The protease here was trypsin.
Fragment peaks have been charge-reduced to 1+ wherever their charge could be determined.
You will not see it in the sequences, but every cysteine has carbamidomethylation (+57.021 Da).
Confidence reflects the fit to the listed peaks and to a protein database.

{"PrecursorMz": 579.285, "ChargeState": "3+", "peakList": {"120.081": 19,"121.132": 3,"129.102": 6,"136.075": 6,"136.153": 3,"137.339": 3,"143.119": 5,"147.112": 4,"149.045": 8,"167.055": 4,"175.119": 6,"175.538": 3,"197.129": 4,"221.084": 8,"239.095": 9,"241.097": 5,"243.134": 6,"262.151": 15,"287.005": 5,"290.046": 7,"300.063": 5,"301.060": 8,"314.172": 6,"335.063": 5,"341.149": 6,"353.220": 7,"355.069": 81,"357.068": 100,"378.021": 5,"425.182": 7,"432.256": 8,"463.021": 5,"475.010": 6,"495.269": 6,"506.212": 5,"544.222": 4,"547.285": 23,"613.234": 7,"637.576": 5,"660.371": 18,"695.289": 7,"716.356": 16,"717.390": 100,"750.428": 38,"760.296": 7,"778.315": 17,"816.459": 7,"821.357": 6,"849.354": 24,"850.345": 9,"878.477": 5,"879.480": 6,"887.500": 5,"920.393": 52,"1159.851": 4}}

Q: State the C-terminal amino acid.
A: It is arginine (R).

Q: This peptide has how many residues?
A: Number of residues: 16.

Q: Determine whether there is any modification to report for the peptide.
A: No reportable modification.

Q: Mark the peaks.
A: 175.119 (y1 +R), 432.256 (y4 +GSL), 547.285 (y5 +D), 660.371 (y6 +I), 717.390 (y7 +G), 816.459 (y8 +V), 887.500 (y9 +A), 544.222 (b4), 778.315 (b6 +SF), 849.354 (b7 +A), 425.182 (b7^2), 920.393 (b8 +A), 613.234 (b5-H2O), 760.296 (b6-H2O), 821.357 (a7), 120.081 (imm F), 136.075 (imm Y)

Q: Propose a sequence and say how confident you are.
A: HDQYSFAAVGIDGSLR, 0.98

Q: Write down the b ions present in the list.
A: b4, b6, b7 and b8.

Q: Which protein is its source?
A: LOW QUALITY PROTEIN: baculoviral IAP repeat-containing protein 6-like (LOC113492500, A0A7E5VBV7, Trichoplusia ni), residues 839 to 854.

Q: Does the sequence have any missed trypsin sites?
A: No missed sites.